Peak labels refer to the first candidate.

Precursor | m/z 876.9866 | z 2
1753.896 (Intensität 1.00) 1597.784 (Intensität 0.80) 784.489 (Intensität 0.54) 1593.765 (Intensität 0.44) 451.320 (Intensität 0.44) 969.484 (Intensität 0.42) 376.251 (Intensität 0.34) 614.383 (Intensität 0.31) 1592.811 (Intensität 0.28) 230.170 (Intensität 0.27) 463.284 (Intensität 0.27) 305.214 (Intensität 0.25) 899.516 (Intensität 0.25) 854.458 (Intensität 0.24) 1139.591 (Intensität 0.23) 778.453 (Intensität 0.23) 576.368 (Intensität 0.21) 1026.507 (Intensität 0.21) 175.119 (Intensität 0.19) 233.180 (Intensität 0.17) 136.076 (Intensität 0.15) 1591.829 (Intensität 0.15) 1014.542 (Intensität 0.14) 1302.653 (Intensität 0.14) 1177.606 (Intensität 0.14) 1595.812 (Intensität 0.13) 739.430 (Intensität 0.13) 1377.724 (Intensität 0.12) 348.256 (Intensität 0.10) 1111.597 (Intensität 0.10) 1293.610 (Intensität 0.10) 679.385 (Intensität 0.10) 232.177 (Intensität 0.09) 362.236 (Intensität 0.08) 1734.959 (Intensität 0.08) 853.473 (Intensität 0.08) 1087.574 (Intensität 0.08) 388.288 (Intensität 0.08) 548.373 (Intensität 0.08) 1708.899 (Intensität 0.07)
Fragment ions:
  451.320 y1 +K[+304.2071]
  614.383 y2 +Y
  784.489 y4 +GL
  899.516 y5 +D
  1014.542 y6 +D
  1177.606 y7 +Y
  1377.724 y9 +SL
  376.251 b1 +[+304.2071]-A
  463.284 b2 +S
  576.368 b3 +L
  739.430 b4 +Y
  854.458 b5 +D
  969.484 b6 +D
  1026.507 b7 +G
  1139.591 b8 +L
  1302.653 b9 +Y
  348.256 a1
  548.373 a3
  1111.597 a8
  136.076 imm. Y
  305.214 intact tag
Putative peptide: [+304.2071]-ASLYDDGLYK[+304.2071] - 99%
PTMs: a TMTpro tag on the N-terminus and a TMTpro tag on K10
Error: -0.3 ppm
Intensity explained: 52%
Bonds covered: 9 of 9
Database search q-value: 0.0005
Protein: Leucine-rich repeat flightless-interacting protein 2 (LRRFIP2, A0A9F5ICL1)
Location: 195-204
Protein's organism: Python bivittatus
Observed mass: 1751.959 Da
Stretches of unproven order: none

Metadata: Species sampled: Python bivittatus. Sample conditions: material: heart ventricle tissue; mixed: pooled feeding timepoints (TMT multiplex). Protease for the digest: trypsin. MS used: Q Exactive HF-X. Peaks come from MaxQuant's processed lists, in which most multiply charged fragments are given as 1+.